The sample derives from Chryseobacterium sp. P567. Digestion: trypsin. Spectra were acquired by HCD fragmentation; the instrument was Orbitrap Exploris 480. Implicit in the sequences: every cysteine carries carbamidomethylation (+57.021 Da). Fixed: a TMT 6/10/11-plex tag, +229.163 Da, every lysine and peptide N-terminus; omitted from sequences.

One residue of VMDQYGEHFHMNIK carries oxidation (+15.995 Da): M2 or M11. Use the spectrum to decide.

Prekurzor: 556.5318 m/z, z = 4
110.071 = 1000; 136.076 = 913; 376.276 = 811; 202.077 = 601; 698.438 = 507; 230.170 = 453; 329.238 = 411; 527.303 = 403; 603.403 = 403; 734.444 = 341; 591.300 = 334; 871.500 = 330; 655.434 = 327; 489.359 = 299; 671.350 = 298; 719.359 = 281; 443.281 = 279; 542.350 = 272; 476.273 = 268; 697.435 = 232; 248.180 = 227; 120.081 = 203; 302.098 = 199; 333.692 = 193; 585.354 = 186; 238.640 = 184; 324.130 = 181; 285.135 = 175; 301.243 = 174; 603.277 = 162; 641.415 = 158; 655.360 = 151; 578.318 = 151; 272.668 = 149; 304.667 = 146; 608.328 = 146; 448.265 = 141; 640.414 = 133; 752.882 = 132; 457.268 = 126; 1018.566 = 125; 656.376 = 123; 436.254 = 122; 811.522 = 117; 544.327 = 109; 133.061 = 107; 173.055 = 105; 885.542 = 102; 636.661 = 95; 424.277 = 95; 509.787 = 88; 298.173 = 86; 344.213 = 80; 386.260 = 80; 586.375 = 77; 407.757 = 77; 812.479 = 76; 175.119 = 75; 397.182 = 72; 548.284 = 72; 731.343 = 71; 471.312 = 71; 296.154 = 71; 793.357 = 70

The evidence from b3 at 591.300, y4 at 734.444 and y5 at 871.500 fits M2 and not M11. The site of modification is M2; the peptide is VM[+15.9949]DQYGEHFHMNIK.

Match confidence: 0.99
Peak annotations:
- 110.071: imm H
- 120.081: imm F
- 136.076: imm Y
- 230.170: cleaved tag
- 285.135: HF internal
- 301.243: a1
- 324.130: GEH internal
- 329.238: b1
- 376.276: y1
- 436.254: y5^2+
- 476.273: b2
- 489.359: y2
- 509.787: y6^2+
- 527.303: b3-CH4SO
- 578.318: y7^2+
- 586.375: y3-NH3
- 591.300: b3
- 603.277: b8^2+
- 603.403: y3
- 655.360: b4-CH4SO
- 671.350: y9^2+
- 719.359: b4
- 734.444: y4
- 752.882: y10^2+
- 871.500: y5
- 1018.566: y6